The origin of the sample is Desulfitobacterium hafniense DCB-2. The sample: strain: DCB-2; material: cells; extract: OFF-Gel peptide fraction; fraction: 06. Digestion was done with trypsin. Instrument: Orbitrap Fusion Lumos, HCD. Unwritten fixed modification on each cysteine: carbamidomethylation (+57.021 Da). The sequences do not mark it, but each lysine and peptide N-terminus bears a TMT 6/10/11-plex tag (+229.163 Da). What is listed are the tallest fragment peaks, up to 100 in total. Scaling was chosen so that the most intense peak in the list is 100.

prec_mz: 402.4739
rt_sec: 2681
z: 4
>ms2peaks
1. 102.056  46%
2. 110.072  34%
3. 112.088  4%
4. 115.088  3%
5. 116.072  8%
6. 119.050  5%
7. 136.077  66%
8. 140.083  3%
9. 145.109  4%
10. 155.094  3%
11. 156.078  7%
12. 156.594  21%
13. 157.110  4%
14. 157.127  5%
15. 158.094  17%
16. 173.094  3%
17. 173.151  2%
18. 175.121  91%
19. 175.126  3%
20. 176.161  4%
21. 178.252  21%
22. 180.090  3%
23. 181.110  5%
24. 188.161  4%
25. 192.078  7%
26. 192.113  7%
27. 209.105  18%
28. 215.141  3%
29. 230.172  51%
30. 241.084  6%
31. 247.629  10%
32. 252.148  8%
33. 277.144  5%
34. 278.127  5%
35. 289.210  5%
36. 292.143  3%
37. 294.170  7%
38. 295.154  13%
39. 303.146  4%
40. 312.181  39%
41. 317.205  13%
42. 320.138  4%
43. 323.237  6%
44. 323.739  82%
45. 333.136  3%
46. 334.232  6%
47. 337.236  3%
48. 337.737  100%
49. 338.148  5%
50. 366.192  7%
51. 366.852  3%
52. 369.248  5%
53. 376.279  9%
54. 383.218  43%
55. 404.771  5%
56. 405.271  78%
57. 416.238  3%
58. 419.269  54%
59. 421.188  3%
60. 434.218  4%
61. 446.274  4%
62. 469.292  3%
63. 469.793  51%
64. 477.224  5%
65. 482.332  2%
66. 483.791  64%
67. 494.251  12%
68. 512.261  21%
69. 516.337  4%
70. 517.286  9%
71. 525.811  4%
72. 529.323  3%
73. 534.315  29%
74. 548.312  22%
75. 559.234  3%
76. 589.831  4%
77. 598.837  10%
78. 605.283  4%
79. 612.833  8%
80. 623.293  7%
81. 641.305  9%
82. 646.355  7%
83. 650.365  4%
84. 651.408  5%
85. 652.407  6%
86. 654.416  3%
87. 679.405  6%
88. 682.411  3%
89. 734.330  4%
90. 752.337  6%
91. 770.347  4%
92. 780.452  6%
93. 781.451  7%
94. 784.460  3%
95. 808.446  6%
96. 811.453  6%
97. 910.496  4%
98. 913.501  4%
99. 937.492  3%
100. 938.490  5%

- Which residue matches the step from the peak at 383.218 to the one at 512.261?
  Peak-to-peak difference 129.043; matches glutamate (E), residue mass 129.043.

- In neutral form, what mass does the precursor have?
  Mass (neutral) 1605.866 Da, computed as (m/z − 1.00728) × 4.

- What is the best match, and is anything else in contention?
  {"SKYEEEAHR": "confident, 99%"}

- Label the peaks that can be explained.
  102.056: imm. E | 110.072: imm. H | 112.088: imm. R-NH3 | 136.077: imm. Y | 156.594: y2++ | 157.110: y1-H2O | 158.094: y1-NH3 | 175.121: y1 | 181.110: int(AH-CO) | 192.113: y3++ | 209.105: int(AH) | 230.172: cleaved tag | 247.629: y4-H2O++ | 289.210: a1 | 294.170: y2-H2O | 295.154: y2-NH3 | 312.181: y2 | 317.205: b1 | 320.138: int(EAH-H2O) | 337.737: b2++ | 338.148: int(EAH) | 366.192: y3-NH3 | 383.218: y3 | 419.269: b3++ | 483.791: b4++ | 494.251: y4-H2O | 512.261: y4 | 548.312: b5++ | 612.833: b6++ | 623.293: y5-H2O | 641.305: y5 | 752.337: y6-H2O | 770.347: y6

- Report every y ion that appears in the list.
  y1, y2, y3, y4, y5 and y6.

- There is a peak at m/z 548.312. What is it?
  The peak at m/z 548.312 is the ion b5++, which here means the first 5 residues (SKYEE), charge 2+.

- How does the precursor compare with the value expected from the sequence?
  Against the calculated m/z of 402.4702, the error is +9.2 ppm.